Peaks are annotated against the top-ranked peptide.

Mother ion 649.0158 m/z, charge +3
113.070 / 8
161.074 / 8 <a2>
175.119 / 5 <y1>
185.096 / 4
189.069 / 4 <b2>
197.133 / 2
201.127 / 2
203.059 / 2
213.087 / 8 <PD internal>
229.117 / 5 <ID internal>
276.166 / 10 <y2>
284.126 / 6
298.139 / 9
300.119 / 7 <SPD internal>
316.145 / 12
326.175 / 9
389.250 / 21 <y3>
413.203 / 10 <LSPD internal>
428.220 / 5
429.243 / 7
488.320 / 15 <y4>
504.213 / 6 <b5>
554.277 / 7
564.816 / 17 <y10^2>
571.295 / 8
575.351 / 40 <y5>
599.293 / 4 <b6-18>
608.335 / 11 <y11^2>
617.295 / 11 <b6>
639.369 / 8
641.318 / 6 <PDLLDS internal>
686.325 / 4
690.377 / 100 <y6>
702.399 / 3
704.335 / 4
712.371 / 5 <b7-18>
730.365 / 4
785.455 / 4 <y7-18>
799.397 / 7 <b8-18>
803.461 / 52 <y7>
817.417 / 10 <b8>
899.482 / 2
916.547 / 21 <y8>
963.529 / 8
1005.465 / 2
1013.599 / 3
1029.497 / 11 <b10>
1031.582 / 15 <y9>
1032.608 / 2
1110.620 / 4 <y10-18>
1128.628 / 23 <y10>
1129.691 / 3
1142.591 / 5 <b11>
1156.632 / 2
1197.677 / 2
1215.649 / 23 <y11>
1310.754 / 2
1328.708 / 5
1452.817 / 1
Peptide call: GMIDSLLSPDLLDSVLTR (99%)
Modifications: none | Elemental formula: C84H145N21O29S | Error: +0.9 ppm | Cleavages seen: 14 of 17 | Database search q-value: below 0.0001 | Observed mass: 1944.026 Da | Residues whose order the peaks leave open: G1-M2, I3-S5

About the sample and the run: Taxon: Sus scrofa domesticus. Sample details: material: spermatozoa. Digestion enzyme: trypsin. Acquisition was done on TripleTOF 5600.